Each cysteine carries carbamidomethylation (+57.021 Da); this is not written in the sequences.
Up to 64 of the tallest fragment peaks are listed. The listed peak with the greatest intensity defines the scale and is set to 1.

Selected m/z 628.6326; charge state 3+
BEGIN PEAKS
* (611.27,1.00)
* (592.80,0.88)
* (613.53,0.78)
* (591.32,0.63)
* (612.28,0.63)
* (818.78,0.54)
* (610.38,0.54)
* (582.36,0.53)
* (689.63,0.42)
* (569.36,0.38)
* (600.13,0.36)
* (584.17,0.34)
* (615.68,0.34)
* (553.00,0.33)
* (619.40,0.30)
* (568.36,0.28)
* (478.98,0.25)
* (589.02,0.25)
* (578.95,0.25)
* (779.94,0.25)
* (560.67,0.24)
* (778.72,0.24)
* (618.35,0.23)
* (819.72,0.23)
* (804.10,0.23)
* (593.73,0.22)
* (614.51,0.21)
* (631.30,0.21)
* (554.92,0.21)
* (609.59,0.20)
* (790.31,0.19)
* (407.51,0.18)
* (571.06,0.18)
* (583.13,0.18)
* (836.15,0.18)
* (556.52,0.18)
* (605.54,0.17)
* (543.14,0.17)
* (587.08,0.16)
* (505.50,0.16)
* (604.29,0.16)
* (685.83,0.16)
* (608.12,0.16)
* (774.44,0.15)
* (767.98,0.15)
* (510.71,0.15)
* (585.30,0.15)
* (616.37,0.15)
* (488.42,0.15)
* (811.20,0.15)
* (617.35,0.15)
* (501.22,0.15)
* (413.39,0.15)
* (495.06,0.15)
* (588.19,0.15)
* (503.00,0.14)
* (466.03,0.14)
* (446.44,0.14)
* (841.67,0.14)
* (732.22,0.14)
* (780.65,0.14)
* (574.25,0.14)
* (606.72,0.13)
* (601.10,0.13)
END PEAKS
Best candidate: SDASHGHSGSRSASRQTR
Estimated confidence: high, 90%
Modifications: none | Chemical formula: C71H118N32O29 | Calculated monoisotopic mass: 1882.8742 Da | Precursor error: +0.9 ppm | Bond coverage: 3 of 17 | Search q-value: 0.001 | Species: Homo sapiens | Precursor neutral mass: 1882.876 Da | Order taken from the database: S1-D2, A3-S12, S14-R18
Peak annotations:
| m/z | ion |
|---|---|
| 584.17 | b12^2+ |
| 619.40 | b13^2+ |
| 841.67 | y16^2+ |

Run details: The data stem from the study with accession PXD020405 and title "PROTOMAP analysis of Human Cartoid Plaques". The specimen is from Homo sapiens. Recorded for this sample: material: carotid atherosclerotic plaque tissue; clinical group: carotid atherosclerosis; method: SDS-PAGE in-gel tryptic digest, label-free LC-MS/MS; fraction: gel band 8. Enzyme: trypsin. The method of fragmentation was CID. Fragment m/z values are accurate only to about 0.5.